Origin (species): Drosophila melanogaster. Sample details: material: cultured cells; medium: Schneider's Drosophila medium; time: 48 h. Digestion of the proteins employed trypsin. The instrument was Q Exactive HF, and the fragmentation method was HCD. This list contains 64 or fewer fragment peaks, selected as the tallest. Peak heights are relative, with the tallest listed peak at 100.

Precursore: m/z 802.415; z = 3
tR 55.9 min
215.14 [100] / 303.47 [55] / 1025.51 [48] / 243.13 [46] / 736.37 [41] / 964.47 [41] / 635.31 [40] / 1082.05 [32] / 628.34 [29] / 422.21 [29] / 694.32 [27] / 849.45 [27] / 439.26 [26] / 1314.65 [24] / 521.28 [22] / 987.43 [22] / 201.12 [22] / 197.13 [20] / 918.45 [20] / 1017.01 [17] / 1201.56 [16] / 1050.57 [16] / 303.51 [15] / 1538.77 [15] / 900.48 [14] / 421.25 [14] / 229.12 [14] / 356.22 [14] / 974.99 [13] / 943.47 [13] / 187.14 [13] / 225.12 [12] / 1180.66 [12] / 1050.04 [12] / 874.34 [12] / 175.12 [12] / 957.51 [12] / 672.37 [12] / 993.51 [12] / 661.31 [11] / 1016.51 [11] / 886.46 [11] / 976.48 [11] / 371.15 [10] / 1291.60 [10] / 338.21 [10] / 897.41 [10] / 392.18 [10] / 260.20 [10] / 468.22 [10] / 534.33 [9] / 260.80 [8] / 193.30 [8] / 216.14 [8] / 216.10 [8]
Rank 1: ELLTIIRETENEDLTNVM(+15.99)QK
Estimated probability: 99%
Runners-up: n/a
Mods: oxidation on M18
Chemical formula: C101H173N27O38S
Intensity explained: 60%
Backbone bonds with an ion: 10 of 19
Taxon: Drosophila melanogaster
Assignments:
mz,ion
201.12,int. DL-CO
215.14,a2
216.10,int. TN
225.12,b2-H2O
229.12,int. DL
243.13,b2
338.21,b3-H2O
356.22,b3
422.21,y3
439.26,b4-H2O
521.28,y4
635.31,y5
672.37,y6-CH4SO
736.37,y6
849.45,y7
900.48,y8-CH4SO
918.45,y15²⁺
964.47,y8
974.99,y16²⁺
993.51,y17-CH4SO²⁺
1016.51,y17-H2O²⁺
1017.01,y17-NH3²⁺
1025.51,y17²⁺
1082.05,y18²⁺
1180.66,b10-H2O
1538.77,b13-H2O